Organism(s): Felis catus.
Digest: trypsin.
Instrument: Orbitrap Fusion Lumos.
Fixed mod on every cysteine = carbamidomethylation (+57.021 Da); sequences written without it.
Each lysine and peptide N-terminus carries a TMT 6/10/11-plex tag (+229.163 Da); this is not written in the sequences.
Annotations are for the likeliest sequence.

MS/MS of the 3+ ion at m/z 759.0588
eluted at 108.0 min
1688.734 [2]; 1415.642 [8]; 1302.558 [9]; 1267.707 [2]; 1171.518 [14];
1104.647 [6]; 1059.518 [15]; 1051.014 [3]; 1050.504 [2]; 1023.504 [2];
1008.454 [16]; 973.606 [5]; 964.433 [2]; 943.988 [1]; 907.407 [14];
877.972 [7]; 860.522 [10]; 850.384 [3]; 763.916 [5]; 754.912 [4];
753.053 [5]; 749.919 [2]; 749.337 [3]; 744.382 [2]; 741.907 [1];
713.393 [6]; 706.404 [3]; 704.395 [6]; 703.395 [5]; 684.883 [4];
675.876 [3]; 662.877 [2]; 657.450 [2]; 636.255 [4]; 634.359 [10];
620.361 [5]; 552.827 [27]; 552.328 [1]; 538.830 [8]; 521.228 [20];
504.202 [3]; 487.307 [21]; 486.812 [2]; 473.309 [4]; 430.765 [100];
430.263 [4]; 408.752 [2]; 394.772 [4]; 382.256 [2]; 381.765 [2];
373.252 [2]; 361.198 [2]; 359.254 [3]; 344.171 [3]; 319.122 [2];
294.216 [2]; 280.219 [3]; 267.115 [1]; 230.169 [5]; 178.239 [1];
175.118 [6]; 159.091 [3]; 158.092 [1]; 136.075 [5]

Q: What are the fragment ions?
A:
- Y immonium, 136.075
- y1-NH3, 158.092
- W immonium, 159.091
- y1, 175.118
- intact tag, 230.169
- b1 2+, 294.216
- y2-NH3, 344.171
- y2, 361.198
- b3 2+, 373.252
- b4 2+, 430.765
- b5 2+, 487.307
- y3-NH3, 504.202
- y3, 521.228
- b6 2+, 552.827
- b7 2+, 634.359
- y4, 636.255
- b8-H2O 2+, 675.876
- b8 2+, 684.883
- b9 2+, 713.393
- y5, 749.337
- p-H2O 3+, 753.053
- b10-H2O 2+, 754.912
- b10 2+, 763.916
- y6, 850.384
- b4, 860.522
- b12 2+, 877.972
- y7, 907.407
- b5, 973.606
- y8, 1008.454
- b6, 1104.647
- y9, 1171.518
- b7, 1267.707
- y10, 1302.558
- y11, 1415.642
- y14, 1688.734

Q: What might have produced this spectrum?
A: KGTDIMYTGTLDCWR
Match confidence: 99%

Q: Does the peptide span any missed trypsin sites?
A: 1 altogether: after K1.

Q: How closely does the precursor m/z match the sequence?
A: The expected m/z is 759.0587, making the error +0.1 ppm.

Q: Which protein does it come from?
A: ADP/ATP translocase (SLC25A4, A0ABI7VVA2), residues 282 to 296.

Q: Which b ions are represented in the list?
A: b1, b3, b4, b5, b6, b7, b8, b9, b10 and b12.